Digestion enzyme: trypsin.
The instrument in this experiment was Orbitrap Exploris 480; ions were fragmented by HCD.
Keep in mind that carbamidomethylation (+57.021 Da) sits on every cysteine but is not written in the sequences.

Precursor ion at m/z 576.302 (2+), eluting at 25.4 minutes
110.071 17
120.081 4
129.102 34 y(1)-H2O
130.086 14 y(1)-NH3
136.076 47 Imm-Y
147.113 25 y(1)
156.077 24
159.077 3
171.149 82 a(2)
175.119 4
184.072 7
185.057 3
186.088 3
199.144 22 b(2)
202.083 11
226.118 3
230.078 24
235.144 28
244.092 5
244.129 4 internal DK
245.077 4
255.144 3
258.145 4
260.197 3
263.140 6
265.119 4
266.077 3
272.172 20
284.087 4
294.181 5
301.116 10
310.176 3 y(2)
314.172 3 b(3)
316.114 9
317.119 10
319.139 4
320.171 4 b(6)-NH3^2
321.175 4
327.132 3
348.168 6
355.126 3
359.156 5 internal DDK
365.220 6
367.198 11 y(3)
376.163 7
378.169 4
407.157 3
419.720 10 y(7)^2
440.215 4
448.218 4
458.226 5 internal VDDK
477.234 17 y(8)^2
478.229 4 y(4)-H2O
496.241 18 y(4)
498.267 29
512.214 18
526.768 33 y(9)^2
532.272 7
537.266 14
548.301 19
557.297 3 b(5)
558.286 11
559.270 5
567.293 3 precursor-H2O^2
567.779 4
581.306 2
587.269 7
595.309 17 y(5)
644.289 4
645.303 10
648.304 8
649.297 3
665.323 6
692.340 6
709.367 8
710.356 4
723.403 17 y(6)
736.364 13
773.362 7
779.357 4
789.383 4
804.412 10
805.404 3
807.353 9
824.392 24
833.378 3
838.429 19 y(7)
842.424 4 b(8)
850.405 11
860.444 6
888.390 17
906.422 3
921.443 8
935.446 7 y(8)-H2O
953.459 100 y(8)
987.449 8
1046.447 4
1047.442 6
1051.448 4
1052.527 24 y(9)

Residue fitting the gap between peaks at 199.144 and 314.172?
Difference 115.028, in line with aspartate (D) (residue mass 115.027).

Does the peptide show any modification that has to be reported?
None to report.

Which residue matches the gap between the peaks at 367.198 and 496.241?
With a residue mass of 129.043, glutamate (E) matches the gap of 129.043.

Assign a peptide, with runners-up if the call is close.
{"VVDDKVEGYK": "99%"}

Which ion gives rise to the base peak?
Identity of m/z 953.459: y(8) - the last 8 residues (DDKVEGYK), charge 1+.

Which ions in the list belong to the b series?
b2, b3, b5 and b8.

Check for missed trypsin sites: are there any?
Missed cleavage count: 1; located after K5.

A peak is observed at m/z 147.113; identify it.
The ion y(1) accounts for m/z 147.113: the last residue (K), charge 1+.